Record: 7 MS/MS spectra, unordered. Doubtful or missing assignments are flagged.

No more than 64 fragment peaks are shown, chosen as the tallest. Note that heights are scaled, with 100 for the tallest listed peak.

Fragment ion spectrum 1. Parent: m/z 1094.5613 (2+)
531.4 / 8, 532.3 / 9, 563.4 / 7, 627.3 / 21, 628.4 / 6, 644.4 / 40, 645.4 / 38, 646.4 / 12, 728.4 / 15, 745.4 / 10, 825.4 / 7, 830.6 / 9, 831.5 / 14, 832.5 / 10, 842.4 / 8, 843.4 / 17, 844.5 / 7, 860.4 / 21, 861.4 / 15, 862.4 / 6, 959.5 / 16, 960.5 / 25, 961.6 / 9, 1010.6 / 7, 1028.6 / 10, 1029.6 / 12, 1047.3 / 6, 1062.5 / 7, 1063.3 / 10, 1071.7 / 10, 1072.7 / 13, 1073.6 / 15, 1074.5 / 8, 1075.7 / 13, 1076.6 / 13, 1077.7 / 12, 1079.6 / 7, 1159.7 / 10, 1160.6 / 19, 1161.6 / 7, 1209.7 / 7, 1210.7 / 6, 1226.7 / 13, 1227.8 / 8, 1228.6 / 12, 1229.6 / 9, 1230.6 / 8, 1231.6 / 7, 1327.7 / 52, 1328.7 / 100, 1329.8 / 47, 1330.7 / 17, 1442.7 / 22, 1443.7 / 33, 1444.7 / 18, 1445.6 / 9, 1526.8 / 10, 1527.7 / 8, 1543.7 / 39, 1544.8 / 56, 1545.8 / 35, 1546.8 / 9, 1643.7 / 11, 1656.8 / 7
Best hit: GLM[Oxidation]LNVTDPASIESVLEN[Deamidated]IR
Match confidence: fairly high
Backbone bonds with an ion: 11 of 19 | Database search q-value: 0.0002 | Measured neutral mass: 2187.108 Da
Fragment annotation: 532.3: y4+, 627.3: b6-NH3+ or y5-H2O+, 644.4: b6+, 645.4: y5+, 646.4: y5+ isotope, 728.4: b7-NH3+, 745.4: b7+, 831.5: y7+, 842.4: b8-H2O+, 843.4: b8-NH3+, 844.5: b8-NH3+ isotope, 860.4: b8+, 960.5: y8+, 961.6: y8+ isotope, 1010.6: b10-H2O+, 1028.6: b10+, 1073.6: y9+, 1074.5: y9+ isotope, 1160.6: y10+, 1161.6: y10+ isotope, 1228.6: b12+, 1229.6: b12+ isotope, 1328.7: y12+, 1329.8: y12+ isotope, 1443.7: y13+, 1444.7: b14+, 1445.6: b14+ isotope, 1526.8: y14-H2O+ or b15-NH3+, 1543.7: b15+, 1544.8: y14+, 1545.8: y14+ isotope, 1643.7: y15+, 1656.8: b16+

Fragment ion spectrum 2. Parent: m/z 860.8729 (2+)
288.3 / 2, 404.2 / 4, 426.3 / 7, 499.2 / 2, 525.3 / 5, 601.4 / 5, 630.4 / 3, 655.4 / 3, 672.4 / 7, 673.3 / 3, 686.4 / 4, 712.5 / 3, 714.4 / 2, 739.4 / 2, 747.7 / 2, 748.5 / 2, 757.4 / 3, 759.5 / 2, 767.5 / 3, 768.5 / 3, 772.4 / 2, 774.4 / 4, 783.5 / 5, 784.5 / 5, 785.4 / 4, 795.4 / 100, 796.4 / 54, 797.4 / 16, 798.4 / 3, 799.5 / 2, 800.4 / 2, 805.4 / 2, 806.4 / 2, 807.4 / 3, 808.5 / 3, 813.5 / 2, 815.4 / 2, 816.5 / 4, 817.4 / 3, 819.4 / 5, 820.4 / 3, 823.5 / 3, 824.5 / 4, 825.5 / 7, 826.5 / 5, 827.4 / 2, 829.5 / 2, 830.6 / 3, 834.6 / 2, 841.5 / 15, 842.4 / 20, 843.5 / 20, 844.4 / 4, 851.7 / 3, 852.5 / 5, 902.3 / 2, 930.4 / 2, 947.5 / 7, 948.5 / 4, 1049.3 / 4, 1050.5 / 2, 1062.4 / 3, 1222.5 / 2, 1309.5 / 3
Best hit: [Delta:H(2)C(2)]-EAANSC[Carbamidomethyl]DQFFVNHR
Match confidence: very low
Measured neutral mass: 1719.731 Da
Fragment annotation: 426.3: y3+, 499.2: b5+, 525.3: y4+, 672.4: y5+, 673.3: y5+ isotope, 819.4: y6+, 820.4: y6+ isotope, 902.3: b8+, 930.4: y7-NH3+, 947.5: y7+, 948.5: y7+ isotope, 1049.3: b9+, 1050.5: b9+ isotope, 1062.4: y8+, 1222.5: y9+, 1309.5: y10+

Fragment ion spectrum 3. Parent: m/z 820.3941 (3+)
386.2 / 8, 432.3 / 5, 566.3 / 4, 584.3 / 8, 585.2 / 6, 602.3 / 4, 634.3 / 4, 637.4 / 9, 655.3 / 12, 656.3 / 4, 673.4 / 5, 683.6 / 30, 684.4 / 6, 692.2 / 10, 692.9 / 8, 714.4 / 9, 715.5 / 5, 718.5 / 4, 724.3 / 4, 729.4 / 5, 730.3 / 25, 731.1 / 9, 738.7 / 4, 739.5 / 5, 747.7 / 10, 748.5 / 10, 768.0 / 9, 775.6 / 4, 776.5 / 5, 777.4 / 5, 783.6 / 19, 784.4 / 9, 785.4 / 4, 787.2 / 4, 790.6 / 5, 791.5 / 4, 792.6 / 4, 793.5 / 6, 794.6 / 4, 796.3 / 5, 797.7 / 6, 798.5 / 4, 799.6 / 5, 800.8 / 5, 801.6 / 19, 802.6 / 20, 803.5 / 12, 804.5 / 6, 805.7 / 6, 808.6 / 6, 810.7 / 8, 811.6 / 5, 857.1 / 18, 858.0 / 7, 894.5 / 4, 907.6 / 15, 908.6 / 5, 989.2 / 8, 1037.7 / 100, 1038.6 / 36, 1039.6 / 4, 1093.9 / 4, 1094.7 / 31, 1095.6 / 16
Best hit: SAINPYTFAEPTSPHIVSADEGR
Match confidence: fairly high
Backbone bonds with an ion: 9 of 22 | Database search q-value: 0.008 | Measured neutral mass: 2458.160 Da
Fragment annotation: 386.2: b4+, 584.3: y11++, 634.3: y6+, 683.6: y13++, 692.2: y19+++, 768.0: y21+++, 783.6: y15++, 857.1: y16++, 894.5: b8+, 907.6: y17++, 989.2: y18++, 1037.7: y19++, 1094.7: b10+ or y20++

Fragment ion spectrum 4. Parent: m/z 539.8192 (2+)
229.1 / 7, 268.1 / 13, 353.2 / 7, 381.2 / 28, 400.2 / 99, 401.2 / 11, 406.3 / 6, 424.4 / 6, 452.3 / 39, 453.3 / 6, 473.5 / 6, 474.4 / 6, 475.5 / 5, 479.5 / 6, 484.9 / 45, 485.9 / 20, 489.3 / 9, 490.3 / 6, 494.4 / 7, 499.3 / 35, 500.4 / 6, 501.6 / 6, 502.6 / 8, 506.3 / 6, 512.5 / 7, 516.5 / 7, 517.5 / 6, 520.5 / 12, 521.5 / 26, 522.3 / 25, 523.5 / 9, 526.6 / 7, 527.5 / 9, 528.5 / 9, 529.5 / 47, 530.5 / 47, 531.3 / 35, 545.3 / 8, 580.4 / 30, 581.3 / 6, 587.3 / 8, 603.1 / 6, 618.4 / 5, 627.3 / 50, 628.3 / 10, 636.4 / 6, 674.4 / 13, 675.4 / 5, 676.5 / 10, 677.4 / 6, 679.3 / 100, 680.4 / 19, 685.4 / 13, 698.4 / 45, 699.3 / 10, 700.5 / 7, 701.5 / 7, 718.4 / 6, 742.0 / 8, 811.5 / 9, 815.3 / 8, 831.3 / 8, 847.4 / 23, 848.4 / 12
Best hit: [Delta:H(2)C(2)]-AGILAQVPAGR
Match confidence: fairly high
Backbone bonds with an ion: 6 of 10 | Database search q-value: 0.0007 | Measured neutral mass: 1077.624 Da
Fragment annotation: 268.1: b3+, 353.2: a4+, 381.2: b4+, 400.2: y4+, 401.2: y4+ isotope, 406.3: y8++, 452.3: b5+, 453.3: b5+ isotope, 499.3: y5+, 500.4: y5+ isotope, 530.5: prec-H2O++, 580.4: b6+, 581.3: b6+ isotope, 627.3: y6+, 628.3: y6+ isotope, 679.3: b7+, 680.4: b7+ isotope, 698.4: y7+, 699.3: y7+ isotope, 811.5: y8+, 847.4: b9+, 848.4: b9+ isotope

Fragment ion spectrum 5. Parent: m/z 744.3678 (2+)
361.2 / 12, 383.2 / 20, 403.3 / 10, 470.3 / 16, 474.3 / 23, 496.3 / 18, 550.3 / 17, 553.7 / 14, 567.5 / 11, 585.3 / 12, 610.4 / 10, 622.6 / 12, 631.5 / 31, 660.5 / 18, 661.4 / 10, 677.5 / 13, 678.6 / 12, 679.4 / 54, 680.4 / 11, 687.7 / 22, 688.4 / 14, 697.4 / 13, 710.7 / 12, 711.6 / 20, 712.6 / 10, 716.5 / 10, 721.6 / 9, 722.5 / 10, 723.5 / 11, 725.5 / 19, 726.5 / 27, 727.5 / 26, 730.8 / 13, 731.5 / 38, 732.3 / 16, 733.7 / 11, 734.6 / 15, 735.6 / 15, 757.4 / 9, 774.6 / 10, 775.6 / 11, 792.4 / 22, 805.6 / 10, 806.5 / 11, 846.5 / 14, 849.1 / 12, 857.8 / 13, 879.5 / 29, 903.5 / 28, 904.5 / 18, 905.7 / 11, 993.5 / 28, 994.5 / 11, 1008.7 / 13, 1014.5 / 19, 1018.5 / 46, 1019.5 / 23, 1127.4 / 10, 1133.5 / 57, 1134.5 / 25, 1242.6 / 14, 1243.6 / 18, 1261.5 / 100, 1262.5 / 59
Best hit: IIGADN[Deamidated]GDAWLDVK
Match confidence: high
Backbone bonds with an ion: 10 of 13 | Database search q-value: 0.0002 | Measured neutral mass: 1486.721 Da
Fragment annotation: 361.2: y3+, 470.3: b5+, 474.3: y4+, 585.3: b6+, 631.5: y12++, 660.5: y5+, 661.4: y5+ isotope, 731.5: y6+, 732.3: y6+ isotope, 735.6: prec-H2O++, 757.4: b8+, 846.5: y7+, 903.5: y8+, 904.5: y8+ isotope, 1014.5: b10+, 1018.5: y9+, 1019.5: y9+ isotope, 1133.5: y10+, 1134.5: y10+ isotope, 1242.6: b12+, 1243.6: y12-H2O+, 1261.5: y12+, 1262.5: y12+ isotope

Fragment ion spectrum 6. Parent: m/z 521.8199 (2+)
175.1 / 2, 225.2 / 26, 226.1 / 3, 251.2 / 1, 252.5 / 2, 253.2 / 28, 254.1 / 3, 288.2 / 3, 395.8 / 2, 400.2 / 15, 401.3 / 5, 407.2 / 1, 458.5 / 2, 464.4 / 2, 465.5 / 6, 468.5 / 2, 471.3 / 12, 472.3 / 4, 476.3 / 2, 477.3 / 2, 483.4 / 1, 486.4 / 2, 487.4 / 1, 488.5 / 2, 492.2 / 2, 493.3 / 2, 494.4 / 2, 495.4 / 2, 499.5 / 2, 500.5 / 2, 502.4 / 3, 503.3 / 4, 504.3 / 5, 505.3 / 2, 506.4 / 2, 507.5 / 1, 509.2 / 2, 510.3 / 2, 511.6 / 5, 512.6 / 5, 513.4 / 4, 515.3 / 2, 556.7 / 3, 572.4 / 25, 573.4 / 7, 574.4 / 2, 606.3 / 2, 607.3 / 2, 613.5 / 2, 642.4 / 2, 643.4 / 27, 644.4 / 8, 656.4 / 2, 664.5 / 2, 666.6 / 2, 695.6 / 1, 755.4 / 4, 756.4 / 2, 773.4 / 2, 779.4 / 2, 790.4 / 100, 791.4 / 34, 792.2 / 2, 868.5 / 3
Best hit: [Delta:H(2)C(2)]-LLFAGNLIR
Match confidence: medium
Measured neutral mass: 1041.625 Da
Fragment annotation: 175.1: y1+, 225.2: a2+, 253.2: b2+, 288.2: y2+, 400.2: b3+, 401.3: y3+, 471.3: b4+, 472.3: b4+ isotope, 515.3: y4+, 572.4: y5+, 573.4: y5+ isotope, 643.4: y6+, 644.4: y6+ isotope, 755.4: b7+, 756.4: b7+ isotope, 790.4: y7+, 791.4: y7+ isotope, 868.5: b8+

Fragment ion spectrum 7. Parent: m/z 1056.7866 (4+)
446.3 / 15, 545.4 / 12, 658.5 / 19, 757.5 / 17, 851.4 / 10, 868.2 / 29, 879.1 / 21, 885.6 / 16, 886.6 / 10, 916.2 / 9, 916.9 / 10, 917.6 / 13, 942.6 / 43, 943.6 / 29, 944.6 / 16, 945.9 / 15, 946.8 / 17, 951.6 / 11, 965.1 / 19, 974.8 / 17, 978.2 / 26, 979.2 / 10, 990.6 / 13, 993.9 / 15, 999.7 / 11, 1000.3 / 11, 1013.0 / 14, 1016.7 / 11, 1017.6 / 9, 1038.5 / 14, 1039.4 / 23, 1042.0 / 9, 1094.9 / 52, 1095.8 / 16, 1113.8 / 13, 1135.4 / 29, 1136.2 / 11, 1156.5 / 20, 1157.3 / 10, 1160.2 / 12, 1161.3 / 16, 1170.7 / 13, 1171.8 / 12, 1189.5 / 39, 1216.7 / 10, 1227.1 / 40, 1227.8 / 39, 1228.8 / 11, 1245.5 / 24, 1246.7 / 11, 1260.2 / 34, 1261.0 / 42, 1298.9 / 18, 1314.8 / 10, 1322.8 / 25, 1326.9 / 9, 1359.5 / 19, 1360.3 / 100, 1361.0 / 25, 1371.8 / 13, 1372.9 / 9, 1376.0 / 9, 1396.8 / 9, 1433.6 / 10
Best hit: RISEETHHALTELSTNAGYPITETLSGSGDLGQVLVDAIK with an M+1 precursor
Match confidence: medium
Alternatives: RISEETHHALTELSTN[Deamidated]AGYPITETLSGSGDLGQVLVDAIK, very low
Either deamidation, or the instrument picked a heavier isotope.
Measured neutral mass: 4223.117 Da (M+1 peak)
Fragment annotation, taking the likeliest candidate: 446.3: y4+, 545.4: y5+, 658.5: y6+, 757.5: y7+, 851.4: b23+++, 885.6: y8+, 886.6: y8+ isotope, 942.6: y9+, 943.6: y9+ isotope, 974.8: b18++, 990.6: b8+, 999.7: b28+++ or y20-H2O++, 1094.9: b31+++, 1113.8: b32+++, 1156.5: b33+++ or b10-H2O+, 1161.3: b21++, 1170.7: y11+, 1171.8: y11+ isotope, 1189.5: b34+++, 1227.1: b35+++, 1227.8: y12+, 1228.8: y12+ isotope, 1314.8: y13+, 1326.9: b24++, 1371.8: y14+, 1372.9: y14+ isotope

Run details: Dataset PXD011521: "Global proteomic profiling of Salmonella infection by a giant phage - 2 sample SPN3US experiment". Proteolysis was carried out with trypsin. Analysis was carried out on LTQ Orbitrap Velos. Fragments were measured at unit resolution, so match them within 0.5 m/z.